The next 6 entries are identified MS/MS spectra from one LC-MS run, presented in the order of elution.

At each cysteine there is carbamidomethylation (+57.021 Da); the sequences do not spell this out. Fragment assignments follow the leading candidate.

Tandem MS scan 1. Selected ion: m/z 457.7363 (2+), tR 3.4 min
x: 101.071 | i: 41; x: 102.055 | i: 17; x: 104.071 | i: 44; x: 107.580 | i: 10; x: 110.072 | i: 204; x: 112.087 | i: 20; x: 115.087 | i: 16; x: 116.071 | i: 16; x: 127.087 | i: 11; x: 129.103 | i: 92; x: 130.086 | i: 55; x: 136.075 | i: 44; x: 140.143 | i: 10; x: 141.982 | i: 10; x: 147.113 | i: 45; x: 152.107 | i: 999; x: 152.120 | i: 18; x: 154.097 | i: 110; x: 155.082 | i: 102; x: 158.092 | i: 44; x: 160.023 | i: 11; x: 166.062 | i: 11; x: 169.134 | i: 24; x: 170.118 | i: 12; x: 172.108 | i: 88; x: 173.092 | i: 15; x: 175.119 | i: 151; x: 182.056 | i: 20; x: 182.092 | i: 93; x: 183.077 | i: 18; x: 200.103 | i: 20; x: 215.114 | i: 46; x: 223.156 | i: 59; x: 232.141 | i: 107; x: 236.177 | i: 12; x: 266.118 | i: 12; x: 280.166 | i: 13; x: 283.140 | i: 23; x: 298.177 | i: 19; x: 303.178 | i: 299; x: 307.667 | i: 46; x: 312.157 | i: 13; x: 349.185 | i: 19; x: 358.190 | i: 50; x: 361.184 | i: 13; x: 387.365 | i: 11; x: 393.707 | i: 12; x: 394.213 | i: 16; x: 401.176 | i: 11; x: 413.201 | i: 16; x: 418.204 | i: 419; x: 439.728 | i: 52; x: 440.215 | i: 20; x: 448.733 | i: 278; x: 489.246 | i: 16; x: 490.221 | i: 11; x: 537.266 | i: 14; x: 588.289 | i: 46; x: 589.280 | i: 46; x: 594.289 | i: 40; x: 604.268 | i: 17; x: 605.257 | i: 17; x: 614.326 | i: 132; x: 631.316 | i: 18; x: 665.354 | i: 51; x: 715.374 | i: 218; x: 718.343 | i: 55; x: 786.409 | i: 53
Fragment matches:
y1+ +R	175.12
y2+ +G	232.14
y3+ +A	303.18
y4+ +D	418.20
y5+ +K[+68.0262]	614.33
y5++	307.67
y6+ +T	715.37
y6++	358.19
y7+ +A	786.41
y7++	393.71
b2+ +QA	200.10
y1-NH3+	158.09
y2-NH3+	215.11
y4-NH3+	401.18
y6-H2O++	349.19
b2-H2O+	182.09
b2-NH3+	183.08
b3-H2O+	283.14
b5-H2O+	594.29
a1+	101.07
a2+	172.11
parent-H2O++	448.73
int AT-H2O	155.08
int AT	173.09
int TK[+68.0262]-H2O	280.17
int TK[+68.0262]	298.18
int K[+68.0262]D	312.16
int TK[+68.0262]D	413.20
int K[+68.0262]DAG	440.22
imm R-NH3	112.09
Suggested sequence: QATK[+68.0262]DAGR, 99%
Elemental formula: C37H63N13O14 | Mass error: -4.0 ppm | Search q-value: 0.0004

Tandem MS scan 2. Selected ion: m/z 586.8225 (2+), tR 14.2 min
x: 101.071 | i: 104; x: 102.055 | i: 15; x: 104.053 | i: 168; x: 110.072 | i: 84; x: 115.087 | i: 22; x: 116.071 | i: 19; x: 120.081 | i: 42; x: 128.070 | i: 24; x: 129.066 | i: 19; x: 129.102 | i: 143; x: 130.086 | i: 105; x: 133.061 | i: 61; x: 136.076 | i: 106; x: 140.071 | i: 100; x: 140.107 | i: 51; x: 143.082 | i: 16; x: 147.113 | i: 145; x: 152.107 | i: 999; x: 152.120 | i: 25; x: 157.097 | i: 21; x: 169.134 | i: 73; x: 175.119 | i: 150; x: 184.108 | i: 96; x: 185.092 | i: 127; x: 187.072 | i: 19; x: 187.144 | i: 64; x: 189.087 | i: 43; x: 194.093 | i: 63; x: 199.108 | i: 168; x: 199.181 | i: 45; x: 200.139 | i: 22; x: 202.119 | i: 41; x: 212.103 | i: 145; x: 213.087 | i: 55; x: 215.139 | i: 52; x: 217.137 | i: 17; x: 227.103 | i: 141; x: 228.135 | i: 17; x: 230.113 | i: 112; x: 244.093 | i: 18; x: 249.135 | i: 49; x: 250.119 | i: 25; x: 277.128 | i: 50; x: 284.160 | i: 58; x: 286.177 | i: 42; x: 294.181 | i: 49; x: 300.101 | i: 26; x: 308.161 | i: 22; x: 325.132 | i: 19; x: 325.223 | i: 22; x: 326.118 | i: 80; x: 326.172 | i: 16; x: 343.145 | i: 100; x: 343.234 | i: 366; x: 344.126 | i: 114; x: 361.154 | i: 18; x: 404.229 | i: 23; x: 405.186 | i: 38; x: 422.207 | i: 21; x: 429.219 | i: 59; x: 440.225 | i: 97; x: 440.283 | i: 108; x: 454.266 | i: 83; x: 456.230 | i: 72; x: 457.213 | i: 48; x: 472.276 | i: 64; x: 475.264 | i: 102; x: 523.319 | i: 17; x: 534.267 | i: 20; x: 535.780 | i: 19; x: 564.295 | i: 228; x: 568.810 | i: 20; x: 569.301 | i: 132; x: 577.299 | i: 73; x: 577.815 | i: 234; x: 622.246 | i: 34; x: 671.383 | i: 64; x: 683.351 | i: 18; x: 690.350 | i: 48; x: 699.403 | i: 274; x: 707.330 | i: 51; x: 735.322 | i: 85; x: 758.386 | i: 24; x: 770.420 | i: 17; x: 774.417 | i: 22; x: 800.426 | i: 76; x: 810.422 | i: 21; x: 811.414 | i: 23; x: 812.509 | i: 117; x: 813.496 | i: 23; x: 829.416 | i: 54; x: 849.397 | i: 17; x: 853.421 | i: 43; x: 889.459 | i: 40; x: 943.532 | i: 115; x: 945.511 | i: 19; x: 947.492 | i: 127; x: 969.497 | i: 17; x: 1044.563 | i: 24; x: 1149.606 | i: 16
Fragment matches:
y1+ +K	147.11
y2+ +K[+68.0262]	343.23
y3+ +E	472.28
y5+ +IN	699.40
y7+ +ML	943.53
b2+ +QT	230.11
b3+ +M	361.15
y1-H2O+	129.10
y1-NH3+	130.09
y2-H2O+	325.22
y3-H2O+	454.27
b2-H2O+	212.10
b2-NH3+	213.09
b3-H2O+	343.15
b3-NH3+	344.13
b4-H2O+	456.23
b4-NH3+	457.21
b6-H2O+	683.35
a1+	101.07
a2+	202.12
parent-H2O++	577.82
imm E	102.06
imm M	104.05
Suggested sequence: QTMLINEK[+68.0262]K, 99%
Elemental formula: C51H89N13O16S | Mass error: +2.9 ppm | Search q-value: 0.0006

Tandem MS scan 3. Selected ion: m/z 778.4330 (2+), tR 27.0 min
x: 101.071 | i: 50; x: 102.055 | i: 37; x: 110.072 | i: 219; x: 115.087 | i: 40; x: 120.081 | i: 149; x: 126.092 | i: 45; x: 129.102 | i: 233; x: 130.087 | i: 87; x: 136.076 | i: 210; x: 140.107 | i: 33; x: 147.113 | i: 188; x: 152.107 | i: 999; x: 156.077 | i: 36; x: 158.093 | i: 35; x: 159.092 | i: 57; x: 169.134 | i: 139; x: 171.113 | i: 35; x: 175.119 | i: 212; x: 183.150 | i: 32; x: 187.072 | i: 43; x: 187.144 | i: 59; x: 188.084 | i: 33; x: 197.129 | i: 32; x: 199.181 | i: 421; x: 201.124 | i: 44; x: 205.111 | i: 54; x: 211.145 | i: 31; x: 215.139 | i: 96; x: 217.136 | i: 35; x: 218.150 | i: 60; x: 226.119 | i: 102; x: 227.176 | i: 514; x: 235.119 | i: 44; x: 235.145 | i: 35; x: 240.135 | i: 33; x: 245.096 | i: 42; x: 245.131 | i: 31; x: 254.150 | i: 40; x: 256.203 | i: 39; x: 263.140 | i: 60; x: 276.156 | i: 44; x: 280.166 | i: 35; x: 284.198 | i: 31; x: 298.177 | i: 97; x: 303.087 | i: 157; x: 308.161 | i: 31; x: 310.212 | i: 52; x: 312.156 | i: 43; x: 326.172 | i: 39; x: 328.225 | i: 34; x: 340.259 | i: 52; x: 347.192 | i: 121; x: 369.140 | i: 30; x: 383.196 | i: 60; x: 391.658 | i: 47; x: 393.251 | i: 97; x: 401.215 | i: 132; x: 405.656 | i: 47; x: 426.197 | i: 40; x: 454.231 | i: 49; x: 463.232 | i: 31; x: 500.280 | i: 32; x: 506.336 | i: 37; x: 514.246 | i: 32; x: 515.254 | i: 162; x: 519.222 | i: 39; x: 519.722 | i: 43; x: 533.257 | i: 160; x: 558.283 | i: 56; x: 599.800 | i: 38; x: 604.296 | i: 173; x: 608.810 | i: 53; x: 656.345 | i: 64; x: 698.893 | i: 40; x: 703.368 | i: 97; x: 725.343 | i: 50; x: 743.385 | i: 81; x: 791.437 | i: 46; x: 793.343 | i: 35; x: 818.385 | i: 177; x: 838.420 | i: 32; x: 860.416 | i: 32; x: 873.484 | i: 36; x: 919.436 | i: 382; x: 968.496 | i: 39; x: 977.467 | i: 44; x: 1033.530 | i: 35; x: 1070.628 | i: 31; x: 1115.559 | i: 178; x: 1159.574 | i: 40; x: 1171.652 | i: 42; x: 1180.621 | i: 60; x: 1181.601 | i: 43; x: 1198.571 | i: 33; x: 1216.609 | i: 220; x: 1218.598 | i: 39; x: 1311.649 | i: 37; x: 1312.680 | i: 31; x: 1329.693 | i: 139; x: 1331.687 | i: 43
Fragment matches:
y1+ +K	147.11
y2+ +E	276.16
y3+ +A	347.19
y5+ +GE	533.26
y6+ +A	604.30
y7+ +V	703.37
y8+ +D	818.39
y9+ +T	919.44
y10+ +K[+68.0262]	1115.56
y10++	558.28
y11+ +T	1216.61
y11++	608.81
y12+ +L	1329.69
b2+ +IL	227.18
b3+ +L	340.26
y1-H2O+	129.10
y1-NH3+	130.09
y11-H2O++	599.80
y12-H2O++	656.35
a2+	199.18
int LLT-H2O	310.21
int LLT	328.23
imm E	102.06
Suggested sequence: ILLTK[+68.0262]TDVAGEAEK, 99%
Elemental formula: C69H118N16O24 | Mass error: +0.6 ppm | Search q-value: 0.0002

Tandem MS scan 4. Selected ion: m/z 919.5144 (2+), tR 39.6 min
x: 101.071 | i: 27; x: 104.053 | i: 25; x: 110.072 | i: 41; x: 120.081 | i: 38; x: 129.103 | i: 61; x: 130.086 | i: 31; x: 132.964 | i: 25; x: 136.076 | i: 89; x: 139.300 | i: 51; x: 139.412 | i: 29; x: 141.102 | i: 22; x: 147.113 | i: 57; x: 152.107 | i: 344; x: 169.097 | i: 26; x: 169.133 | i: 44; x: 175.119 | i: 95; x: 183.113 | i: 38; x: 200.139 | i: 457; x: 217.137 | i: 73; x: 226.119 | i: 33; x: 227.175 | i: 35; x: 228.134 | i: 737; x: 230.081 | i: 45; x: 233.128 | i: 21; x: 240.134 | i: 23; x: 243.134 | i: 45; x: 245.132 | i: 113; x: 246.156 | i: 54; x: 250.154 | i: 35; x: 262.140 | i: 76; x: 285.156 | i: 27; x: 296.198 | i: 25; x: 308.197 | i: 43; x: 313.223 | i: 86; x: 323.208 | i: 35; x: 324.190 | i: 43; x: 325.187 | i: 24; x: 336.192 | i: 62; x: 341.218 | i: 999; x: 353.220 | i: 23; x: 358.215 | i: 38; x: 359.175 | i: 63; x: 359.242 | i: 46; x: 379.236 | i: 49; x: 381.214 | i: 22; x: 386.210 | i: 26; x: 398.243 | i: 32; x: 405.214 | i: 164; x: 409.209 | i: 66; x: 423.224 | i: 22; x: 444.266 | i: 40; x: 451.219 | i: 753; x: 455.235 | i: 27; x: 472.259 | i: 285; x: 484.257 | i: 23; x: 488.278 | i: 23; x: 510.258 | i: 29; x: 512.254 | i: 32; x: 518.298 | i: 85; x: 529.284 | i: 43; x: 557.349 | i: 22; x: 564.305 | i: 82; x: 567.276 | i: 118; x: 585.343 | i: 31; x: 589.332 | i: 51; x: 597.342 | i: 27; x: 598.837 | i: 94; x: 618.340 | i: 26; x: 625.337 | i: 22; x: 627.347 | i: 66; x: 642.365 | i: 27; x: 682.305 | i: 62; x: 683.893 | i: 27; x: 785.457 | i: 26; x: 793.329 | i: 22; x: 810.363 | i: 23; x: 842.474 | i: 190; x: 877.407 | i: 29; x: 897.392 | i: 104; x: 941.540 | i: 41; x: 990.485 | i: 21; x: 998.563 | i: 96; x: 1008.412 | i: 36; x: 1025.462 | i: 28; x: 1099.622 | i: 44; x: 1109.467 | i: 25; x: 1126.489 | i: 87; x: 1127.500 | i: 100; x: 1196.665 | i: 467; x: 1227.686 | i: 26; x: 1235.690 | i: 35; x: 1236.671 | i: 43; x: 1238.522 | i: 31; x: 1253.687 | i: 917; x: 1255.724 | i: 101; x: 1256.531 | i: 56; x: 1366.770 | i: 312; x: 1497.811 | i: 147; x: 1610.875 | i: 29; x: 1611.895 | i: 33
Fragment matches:
y1+ +R	175.12
y2+ +A	246.16
y3+ +I	359.24
y5+ +TE	589.33
y6+ +K[+68.0262]	785.46
y7+ +G	842.47
y8+ +V	941.54
y9+ +G	998.56
y11+ +PT	1196.67
y11++	598.84
y12+ +G	1253.69
y12++	627.35
y13+ +I	1366.77
y13++	683.89
y14+ +M	1497.81
b2+ +NI	228.13
b3+ +L	341.22
b4+ +M	472.26
b5+ +I	585.34
b6+ +G	642.37
y12-H2O++	618.34
b3-H2O+	323.21
b3-NH3+	324.19
b4-NH3+	455.24
b6-NH3+	625.34
a2+	200.14
a3+	313.22
a4+	444.27
a5+	557.35
int LM-CO	217.14
int IL	227.18
int EI	243.13
int LM	245.13
int VGK[+68.0262]	353.22
int ILM	358.22
imm M	104.05
Suggested sequence: NILMIGPTGVGK[+68.0262]TEIAR, 99%
Elemental formula: C81H140N22O24S | Mass error: +0.6 ppm | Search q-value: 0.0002

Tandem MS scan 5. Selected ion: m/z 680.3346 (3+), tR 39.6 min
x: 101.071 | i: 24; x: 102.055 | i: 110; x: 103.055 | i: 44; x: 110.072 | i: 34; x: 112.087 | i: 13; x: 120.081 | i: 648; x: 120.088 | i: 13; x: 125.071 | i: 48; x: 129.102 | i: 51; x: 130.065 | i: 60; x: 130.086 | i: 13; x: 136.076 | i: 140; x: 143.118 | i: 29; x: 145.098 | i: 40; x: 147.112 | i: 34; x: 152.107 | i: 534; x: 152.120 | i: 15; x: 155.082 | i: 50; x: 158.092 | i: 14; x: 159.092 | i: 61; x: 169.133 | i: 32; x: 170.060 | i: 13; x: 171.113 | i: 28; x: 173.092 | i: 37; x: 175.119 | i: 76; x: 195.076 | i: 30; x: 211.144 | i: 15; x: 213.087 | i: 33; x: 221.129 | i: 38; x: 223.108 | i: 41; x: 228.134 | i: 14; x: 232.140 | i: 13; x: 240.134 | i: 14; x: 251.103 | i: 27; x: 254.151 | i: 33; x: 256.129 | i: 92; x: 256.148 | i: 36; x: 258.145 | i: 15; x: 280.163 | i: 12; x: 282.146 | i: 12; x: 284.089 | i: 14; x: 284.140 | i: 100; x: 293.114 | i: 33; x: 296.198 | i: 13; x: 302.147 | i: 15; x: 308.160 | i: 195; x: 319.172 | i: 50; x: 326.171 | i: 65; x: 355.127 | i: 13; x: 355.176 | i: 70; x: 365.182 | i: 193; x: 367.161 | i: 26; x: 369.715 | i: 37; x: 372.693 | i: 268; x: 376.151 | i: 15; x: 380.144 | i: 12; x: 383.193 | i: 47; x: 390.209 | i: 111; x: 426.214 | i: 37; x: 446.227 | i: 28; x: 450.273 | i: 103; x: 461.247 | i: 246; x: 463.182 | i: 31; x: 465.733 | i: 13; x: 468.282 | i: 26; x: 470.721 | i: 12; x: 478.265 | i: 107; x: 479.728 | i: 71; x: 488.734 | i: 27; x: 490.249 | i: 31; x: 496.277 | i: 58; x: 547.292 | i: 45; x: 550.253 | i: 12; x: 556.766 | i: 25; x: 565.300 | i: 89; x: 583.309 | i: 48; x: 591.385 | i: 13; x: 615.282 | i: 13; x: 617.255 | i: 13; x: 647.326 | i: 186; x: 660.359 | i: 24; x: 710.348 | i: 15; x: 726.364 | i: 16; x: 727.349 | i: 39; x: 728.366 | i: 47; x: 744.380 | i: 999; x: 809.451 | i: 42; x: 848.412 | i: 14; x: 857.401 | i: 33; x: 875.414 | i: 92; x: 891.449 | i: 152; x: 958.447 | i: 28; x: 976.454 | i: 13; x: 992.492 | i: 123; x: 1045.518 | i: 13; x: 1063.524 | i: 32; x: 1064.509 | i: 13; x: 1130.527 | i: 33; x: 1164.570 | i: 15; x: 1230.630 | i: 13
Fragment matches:
y1+ +R	175.12
y2+ +G	232.14
y3+ +S	319.17
y4+ +A	390.21
y5+ +A	461.25
y6+ +W	647.33
y7+ +P	744.38
y7++	372.69
y8+ +F	891.45
y8++	446.23
y9+ +T	992.49
y10+ +A	1063.52
y11+ +T	1164.57
b2+ +EK[+68.0262]	326.17
b3+ +G	383.19
b4+ +I	496.28
b5+ +S	583.31
b7+ +YE	875.41
b8+ +T	976.45
b8++	488.73
y1-NH3+	158.09
y3-NH3+	302.15
y7-H2O+	726.36
y7-NH3+	727.35
y10-H2O+	1045.52
y16-H2O++	848.41
b2-H2O+	308.16
b3-H2O+	365.18
b4-H2O+	478.27
b5-H2O+	565.30
b6-H2O+	728.37
b8-H2O+	958.45
b8-H2O++	479.73
b10-H2O+	1130.53
a1+	102.06
a4+	468.28
int GI-CO	143.12
int TA-CO	145.10
int TA-H2O	155.08
int GI	171.11
int TA	173.09
int SY-CO	223.11
int GIS-H2O	240.13
int SY	251.10
int K[+68.0262]G	254.15
int GIS	258.15
int PW	284.14
int YE	293.11
int PWA	355.18
int SYE	380.14
int PWAA	426.21
imm R-NH3	112.09
imm F	120.08
imm Y	136.08
imm W	159.09
Suggested sequence: EK[+68.0262]GISYETATFPWAASGR, 99%
Elemental formula: C93H135N23O29 | Mass error: +1.2 ppm | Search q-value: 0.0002

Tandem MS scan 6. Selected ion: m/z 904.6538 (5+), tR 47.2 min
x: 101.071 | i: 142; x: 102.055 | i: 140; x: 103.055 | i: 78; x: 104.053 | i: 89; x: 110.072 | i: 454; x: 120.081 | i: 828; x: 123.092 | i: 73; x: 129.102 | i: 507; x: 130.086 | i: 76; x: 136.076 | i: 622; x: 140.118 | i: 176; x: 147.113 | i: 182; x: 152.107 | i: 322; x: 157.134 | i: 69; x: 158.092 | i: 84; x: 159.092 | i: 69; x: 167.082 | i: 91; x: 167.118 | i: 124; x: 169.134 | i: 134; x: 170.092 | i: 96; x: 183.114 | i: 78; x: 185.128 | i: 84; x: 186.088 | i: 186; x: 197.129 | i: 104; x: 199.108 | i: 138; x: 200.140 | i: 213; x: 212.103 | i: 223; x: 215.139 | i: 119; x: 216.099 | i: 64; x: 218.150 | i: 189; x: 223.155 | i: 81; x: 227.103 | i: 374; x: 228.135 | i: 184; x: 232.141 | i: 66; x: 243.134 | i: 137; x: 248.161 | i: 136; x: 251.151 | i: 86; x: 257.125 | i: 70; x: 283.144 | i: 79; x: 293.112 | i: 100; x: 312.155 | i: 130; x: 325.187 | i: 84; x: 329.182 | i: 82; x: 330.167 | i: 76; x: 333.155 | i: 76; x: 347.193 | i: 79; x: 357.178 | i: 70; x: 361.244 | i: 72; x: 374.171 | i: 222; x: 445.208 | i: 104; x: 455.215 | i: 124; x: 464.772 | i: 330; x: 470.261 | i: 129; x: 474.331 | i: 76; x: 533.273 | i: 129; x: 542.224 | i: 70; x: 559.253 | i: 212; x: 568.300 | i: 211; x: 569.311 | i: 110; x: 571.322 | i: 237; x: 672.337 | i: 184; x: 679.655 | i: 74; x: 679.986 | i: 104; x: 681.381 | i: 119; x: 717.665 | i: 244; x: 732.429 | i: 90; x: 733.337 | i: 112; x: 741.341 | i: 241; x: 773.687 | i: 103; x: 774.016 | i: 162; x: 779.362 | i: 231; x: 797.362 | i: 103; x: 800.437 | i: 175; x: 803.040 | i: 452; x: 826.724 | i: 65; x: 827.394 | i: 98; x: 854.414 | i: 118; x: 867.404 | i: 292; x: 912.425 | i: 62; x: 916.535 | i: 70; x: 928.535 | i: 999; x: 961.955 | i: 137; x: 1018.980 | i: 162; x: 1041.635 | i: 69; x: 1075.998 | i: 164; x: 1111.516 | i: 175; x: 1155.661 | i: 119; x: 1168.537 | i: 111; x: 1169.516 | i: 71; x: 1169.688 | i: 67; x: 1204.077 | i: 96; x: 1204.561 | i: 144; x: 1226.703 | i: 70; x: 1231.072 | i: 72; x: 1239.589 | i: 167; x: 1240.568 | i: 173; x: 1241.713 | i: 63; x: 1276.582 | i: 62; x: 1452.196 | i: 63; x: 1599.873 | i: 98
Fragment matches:
y1+ +K	147.11
y2+ +T	248.16
y3+ +I	361.24
y4+ +L	474.33
y8+	928.54
y8++	464.77
y9+ +L	1041.64
y10+ +N	1155.66
y11+ +A	1226.70
y14+ +PEF	1599.87
y14++	800.44
b14++	912.43
b15++ +V	961.96
b16++ +N	1018.98
b16+++	679.66
b17++ +N	1076.00
b17+++	717.67
b18++ +A	1111.52
b18+++	741.34
b19++ +N	1168.54
b19+++	779.36
b20++ +A	1204.08
b20+++	803.04
b21++ +A	1239.59
b21+++	826.72
y1-H2O+	129.10
y1-NH3+	130.09
b10-H2O+	1276.58
b21-NH3++	1231.07
b25-NH3++	1452.20
int AL-CO	157.13
int NA-CO	158.09
int PV-CO	169.13
int AL	185.13
int NA	186.09
int PV	197.13
int PE-CO	199.11
int NL-CO	200.14
int IT	215.14
int IH-CO	223.16
int PE	227.10
int NL	228.14
int EI	243.13
int IH	251.15
int ANA	257.13
int LES-H2O	312.16
int NLP	325.19
int LES	330.17
int FAN	333.16
int PEF	374.17
int PEFA	445.21
int PVEE	455.22
int PEFAN	559.25
int PVEEL	568.30
int PEFANL	672.34
int PVEELI	681.38
imm Q	101.07
imm E	102.06
imm M	104.05
imm H	110.07
imm F	120.08
imm Y	136.08
b16+++ isotope	679.99
Suggested sequence: [-17.0265]-QTMEIHHTK[+68.0262]HHQTYVNNANAALESLPEFANLPVEELITK, 90%
Elemental formula: C201H308N54O63S | Mass error: +1.1 ppm | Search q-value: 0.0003

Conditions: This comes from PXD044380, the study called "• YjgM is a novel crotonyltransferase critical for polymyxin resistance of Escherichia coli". Organism(s): Escherichia coli. Proteins were subjected to digestion with trypsin. Acquisition details: instrument Q Exactive, fragmentation HCD.